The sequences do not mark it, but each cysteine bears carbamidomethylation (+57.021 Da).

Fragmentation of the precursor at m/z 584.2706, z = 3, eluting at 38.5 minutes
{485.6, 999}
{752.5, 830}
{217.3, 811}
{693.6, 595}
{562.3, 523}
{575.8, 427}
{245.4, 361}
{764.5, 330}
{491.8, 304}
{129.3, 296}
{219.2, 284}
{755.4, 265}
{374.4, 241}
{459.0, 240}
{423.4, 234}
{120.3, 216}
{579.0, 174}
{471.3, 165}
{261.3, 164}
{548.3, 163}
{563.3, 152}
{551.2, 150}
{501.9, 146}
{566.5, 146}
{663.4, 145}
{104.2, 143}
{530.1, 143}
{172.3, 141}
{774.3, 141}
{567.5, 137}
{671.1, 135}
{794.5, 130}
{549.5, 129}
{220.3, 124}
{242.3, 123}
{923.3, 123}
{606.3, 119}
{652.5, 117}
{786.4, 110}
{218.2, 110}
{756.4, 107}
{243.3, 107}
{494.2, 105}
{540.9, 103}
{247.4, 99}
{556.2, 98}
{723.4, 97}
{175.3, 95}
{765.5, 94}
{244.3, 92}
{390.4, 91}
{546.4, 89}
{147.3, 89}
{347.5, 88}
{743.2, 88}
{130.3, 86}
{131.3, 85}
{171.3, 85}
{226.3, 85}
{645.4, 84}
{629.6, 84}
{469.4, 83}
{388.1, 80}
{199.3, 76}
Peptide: KEEEEEAAAAMATEGGK 0.90
Calculated mass: 1749.7727 Da | Cleavages seen: 10 of 16 | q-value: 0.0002 | Taxon: Mus musculus | Measured neutral mass: 1749.790 Da
Annotation: 147.3: y1 | 261.3: y3 | 390.4: y4 | 562.3: y6 | 693.6: y7 | 347.5: y7²⁺ | 764.5: y8 | 645.4: b5 | 388.1: b6²⁺ | 423.4: b7²⁺ | 459.0: b8²⁺ | 494.2: b9²⁺ | 530.1: b10²⁺ | 485.6: b9-H2O²⁺ | 774.3: b6 or b15²⁺ | 104.2: Imm-M | 563.3: y6 13C | 765.5: y8 13C

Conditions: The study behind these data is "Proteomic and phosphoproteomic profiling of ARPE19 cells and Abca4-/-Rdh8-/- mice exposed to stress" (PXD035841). Species listed for the study: Homo sapiens and Mus musculus. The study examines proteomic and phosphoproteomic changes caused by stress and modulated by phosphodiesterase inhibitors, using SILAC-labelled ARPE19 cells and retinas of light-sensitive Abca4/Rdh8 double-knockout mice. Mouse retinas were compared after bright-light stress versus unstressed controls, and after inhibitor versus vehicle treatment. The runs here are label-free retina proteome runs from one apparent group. Sample details: genotype: Abca4-/-Rdh8-/- double knockout; material: retina. The proteins were cleaved with trypsin. The measurements used Orbitrap Fusion Lumos as the mass spectrometer and HCD for fragmentation. Fragment masses are of low resolution, good to about 0.5 m/z.